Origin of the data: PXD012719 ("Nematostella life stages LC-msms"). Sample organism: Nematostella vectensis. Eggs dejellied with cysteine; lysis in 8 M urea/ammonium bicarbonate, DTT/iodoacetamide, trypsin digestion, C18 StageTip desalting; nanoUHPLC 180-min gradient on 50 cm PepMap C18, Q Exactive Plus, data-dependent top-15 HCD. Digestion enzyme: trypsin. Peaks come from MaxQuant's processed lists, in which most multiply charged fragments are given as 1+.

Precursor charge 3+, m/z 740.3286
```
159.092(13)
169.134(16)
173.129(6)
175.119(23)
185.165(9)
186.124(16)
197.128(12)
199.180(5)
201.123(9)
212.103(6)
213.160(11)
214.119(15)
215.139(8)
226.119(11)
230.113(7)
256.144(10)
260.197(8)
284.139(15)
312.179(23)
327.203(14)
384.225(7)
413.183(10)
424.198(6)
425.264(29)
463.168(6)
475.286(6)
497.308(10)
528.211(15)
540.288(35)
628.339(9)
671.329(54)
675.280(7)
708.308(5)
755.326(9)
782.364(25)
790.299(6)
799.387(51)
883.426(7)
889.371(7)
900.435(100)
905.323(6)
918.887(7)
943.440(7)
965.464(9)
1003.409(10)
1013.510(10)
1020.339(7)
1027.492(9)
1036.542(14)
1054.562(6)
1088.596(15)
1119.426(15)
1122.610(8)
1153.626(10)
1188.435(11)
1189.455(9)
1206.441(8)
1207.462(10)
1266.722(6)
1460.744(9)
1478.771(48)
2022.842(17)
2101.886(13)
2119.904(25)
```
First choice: VPW[Oxidation]EDFDDDALTQMDIHR - probable
Mods: oxidation on W3; Calculated mass: 2217.9637 Da; Mass error: +0.1 ppm; Share of listed intensity explained: 52%; Protein match: F-box domain-containing protein (NEMVEDRAFT_v1g173515, A7SRI6); Residues: 55-72; Organism: Nematostella vectensis; Order not fixed by the main ion series: W3-A10
Peak assignments:
175.12 y1
312.18 y2
425.26 y3
540.29 y4
671.33 y5
799.39 y6
900.44 y7
1013.51 y8
2022.84 y16
2119.90 y17
197.13 b2
782.36 y6-NH3
1003.41 y16-NH3^2
2101.89 y17-H2O
1188.44 b10-H2O
169.13 a2
212.10 TQ-H2O internal
215.14 LT internal
230.11 TQ internal
159.09 immonium W